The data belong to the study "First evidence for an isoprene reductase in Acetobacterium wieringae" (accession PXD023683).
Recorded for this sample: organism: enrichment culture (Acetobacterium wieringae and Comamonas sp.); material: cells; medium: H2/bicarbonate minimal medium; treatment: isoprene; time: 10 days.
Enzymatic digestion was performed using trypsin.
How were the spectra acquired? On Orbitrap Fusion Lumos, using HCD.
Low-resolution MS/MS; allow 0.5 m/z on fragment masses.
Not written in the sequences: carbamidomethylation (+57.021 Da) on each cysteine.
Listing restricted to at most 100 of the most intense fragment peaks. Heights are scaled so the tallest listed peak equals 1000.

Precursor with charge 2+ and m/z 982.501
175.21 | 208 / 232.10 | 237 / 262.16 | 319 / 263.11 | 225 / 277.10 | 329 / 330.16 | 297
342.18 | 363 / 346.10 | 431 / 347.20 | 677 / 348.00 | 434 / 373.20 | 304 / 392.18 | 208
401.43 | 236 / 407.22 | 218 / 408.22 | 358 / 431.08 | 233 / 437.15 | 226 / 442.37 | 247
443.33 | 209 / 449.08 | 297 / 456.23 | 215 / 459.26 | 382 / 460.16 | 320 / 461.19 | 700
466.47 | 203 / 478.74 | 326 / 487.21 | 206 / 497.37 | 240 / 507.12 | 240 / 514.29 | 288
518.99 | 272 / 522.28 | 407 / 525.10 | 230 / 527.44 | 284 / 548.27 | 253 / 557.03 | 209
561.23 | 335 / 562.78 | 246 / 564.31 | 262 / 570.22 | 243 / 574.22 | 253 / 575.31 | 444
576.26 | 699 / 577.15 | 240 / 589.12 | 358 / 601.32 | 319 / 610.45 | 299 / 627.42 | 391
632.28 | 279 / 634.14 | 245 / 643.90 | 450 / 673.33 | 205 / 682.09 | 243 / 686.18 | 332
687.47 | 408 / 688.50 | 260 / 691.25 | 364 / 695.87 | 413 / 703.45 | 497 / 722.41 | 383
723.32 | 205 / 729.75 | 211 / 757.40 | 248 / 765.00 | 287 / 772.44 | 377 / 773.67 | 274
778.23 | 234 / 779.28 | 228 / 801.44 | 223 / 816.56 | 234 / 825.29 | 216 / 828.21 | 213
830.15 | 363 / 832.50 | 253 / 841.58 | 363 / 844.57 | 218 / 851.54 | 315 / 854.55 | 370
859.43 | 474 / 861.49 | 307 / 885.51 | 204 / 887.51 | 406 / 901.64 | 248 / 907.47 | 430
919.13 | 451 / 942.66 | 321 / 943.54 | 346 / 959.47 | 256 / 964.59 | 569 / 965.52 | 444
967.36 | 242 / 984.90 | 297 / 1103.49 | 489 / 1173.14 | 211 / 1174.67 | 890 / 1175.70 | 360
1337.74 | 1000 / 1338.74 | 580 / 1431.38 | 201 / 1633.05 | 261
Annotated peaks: 175.21 [y1], 232.10 [y2], 347.20 [y3], 632.28 [y6], 703.45 [y7], 816.56 [y8], 887.51 [y9], 1103.49 [y11], 1174.67 [y12], 1337.74 [y13], 401.43 [b4], 514.29 [b5], 627.42 [b6], 861.49 [b8], 330.16 [y3-NH3], 772.44 [b7-H2O], 1175.70 [y12+i], 1338.74 [y13+i]
Best candidate: LATDLLYATDALALGDN[Deamidated]GR
Confidence: high
Modified residues: deamidation on N17
Calculated mass: 1962.9898 Da
Matched intensity: 24%
Bonds covered: 12 of 18
Stretches of unproven order: L1-D4, T9-D10, L14-D16